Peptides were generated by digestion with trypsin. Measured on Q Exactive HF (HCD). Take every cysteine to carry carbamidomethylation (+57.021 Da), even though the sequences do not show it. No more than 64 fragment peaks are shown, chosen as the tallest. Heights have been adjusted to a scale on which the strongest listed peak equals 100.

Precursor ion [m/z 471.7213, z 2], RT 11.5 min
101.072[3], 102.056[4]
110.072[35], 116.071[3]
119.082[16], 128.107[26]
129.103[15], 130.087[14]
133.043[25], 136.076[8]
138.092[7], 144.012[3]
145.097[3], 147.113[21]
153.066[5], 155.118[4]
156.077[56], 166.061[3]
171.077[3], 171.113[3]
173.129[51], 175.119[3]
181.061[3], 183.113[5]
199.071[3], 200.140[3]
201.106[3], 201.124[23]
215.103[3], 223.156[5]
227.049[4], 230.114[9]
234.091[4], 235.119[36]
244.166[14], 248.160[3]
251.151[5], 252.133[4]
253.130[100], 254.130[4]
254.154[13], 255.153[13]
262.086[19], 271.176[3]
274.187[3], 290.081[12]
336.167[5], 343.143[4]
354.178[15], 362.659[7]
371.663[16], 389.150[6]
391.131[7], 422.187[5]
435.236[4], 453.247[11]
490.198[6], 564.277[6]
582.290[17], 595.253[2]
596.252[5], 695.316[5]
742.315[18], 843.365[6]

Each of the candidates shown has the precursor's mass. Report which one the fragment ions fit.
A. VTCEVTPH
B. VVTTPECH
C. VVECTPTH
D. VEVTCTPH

Final answer: A, VTCEVTPH. A count of matched b and y ions gives 11 for A, 3 for B, 4 for C and 5 for D.

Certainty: 99%
What each peak is: 156.077 is y1 | 253.130 is y2 | 354.178 is y3 | 453.247 is y4 | 582.290 is y5 | 742.315 is y6 | 371.663 is y6²⁺ | 843.365 is y7 | 422.187 is y7²⁺ | 201.124 is b2 | 490.198 is b4 | 235.119 is y2-H2O | 336.167 is y3-H2O | 435.236 is y4-H2O | 564.277 is y5-H2O | 362.659 is y6-H2O²⁺ | 183.113 is b2-H2O | 343.143 is b3-H2O | 173.129 is a2 | 234.091 is internal-TC-CO | 262.086 is internal-TC | 290.081 is internal-CE | 389.150 is internal-CEV | 391.131 is internal-TCE | 102.056 is immonium E | 110.072 is immonium H | 133.043 is immonium C(cam)